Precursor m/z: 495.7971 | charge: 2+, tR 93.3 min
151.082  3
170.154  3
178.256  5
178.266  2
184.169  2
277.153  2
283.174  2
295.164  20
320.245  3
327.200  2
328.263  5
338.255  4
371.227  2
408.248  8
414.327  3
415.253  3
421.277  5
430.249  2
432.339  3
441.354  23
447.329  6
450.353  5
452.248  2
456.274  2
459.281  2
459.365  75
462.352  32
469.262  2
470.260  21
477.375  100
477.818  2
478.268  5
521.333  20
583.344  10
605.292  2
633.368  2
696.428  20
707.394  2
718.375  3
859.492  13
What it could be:
* GLLGEIIYI (prob. 90%)
Mods: none | Chemical formula: C48H79N9O13 | Theoretical neutral mass: 989.5797 Da | Bonds covered: 5 of 8 | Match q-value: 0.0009 | From protein: Blood group Rh(D) polypeptide (RHD, Q02161) | Location: 336-344 | Protein's organism: Homo sapiens | Observed mass: 989.580 Da | Stretches of unproven order: G1-L3, G4-E5
Identified fragments:
mz,ion
295.164,y2
408.248,y3
521.333,y4
707.394,y6
470.260,b5
583.344,b6
696.428,b7
859.492,b8
277.153,y2-H2O
452.248,b5-H2O

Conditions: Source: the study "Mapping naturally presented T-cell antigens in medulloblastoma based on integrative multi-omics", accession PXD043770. Source species: Homo sapiens. The sample: material: brain tumor tissue; clinical group: medulloblastoma; extract: HLA class I immunoprecipitation (W6/32). No enzymatic digestion preceded the measurement of these peptides. Spectra from Orbitrap Fusion Lumos, fragmentation method CID.